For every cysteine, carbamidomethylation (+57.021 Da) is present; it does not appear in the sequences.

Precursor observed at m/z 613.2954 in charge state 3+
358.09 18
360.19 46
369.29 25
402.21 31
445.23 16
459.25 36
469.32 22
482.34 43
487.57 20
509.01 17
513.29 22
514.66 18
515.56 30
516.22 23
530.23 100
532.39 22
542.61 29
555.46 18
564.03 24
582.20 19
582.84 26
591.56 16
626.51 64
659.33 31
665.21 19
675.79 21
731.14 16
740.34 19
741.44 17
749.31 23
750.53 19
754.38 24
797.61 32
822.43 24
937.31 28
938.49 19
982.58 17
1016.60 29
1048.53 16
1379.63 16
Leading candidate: DSGGPVLQFDYEAVANR (very strong, 99%)
Theoretical neutral mass: 1836.8642 Da | Error: +0.1 ppm | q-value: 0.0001 | From protein: Ribosomal RNA processing protein 1 homolog A (RRP1, P56182) | Observed mass: 1836.864 Da | Order not shown by the fragments: D1-L7, A15-R17
Peak labels:
| m/z | ion |
|---|---|
| 360.19 | y3 |
| 459.25 | y4 |
| 530.23 | y5 |
| 659.33 | y6 |
| 822.43 | y7 |
| 937.31 | y8 |
| 469.32 | y8^2+ |
| 542.61 | y9^2+ |
| 626.51 | b7 |
| 754.38 | b8 |
| 1016.60 | b10 |
| 509.01 | b10^2+ |
| 1379.63 | b13 |
| 740.34 | b14^2+ |
| 513.29 | b6 or y5-17 |
| 938.49 | y8 iso1 |

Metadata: The biological material was derived from Homo sapiens. Conditions of this sample: strain: HEK293 Flp-In T-REx; material: centrosome-nucleus complexes; extract: streptavidin pull-down (BioID). The proteins were cleaved with trypsin. Spectra were recorded on Orbitrap Fusion using CID fragmentation. MS2 resolution: low (0.5 m/z tolerance).